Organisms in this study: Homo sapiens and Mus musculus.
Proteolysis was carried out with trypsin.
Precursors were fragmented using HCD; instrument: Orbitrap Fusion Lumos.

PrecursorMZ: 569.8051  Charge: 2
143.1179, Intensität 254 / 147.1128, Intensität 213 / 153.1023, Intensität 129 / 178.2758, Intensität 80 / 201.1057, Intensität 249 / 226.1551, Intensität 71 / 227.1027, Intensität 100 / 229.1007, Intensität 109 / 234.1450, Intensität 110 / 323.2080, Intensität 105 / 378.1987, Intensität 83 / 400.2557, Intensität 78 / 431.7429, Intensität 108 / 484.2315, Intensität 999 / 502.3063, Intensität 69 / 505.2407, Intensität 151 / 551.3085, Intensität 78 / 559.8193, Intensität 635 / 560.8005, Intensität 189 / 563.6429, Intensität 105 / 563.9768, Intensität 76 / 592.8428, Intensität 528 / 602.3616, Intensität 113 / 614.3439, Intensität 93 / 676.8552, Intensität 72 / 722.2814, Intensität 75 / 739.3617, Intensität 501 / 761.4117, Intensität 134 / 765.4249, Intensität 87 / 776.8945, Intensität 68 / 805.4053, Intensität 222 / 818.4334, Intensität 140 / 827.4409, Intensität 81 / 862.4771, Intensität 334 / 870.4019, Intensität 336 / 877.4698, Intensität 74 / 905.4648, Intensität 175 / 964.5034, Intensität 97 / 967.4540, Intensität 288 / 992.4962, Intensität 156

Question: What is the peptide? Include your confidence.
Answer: ARLC(cam)LFGSSK (0.99)

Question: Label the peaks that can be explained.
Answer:
ion	m/z
y1	147.1128
y2	234.1450
y4	378.1987
b4-17	484.2315
precursor-18^2	560.8005
b5	614.3439
b6	761.4117
b7	818.4334
a8	877.4698
b8	905.4648
a9	964.5034
b9	992.4962

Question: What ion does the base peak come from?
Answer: m/z 484.2315 is assigned as b4-17, that is, the first 4 residues (ARLC), charge 1+ after loss of ammonia.

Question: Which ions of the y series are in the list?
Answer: y1, y2 and y4.

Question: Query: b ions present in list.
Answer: b5, b6, b7, b8 and b9.

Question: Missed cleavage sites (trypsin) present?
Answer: Missed sites: 1, after R2.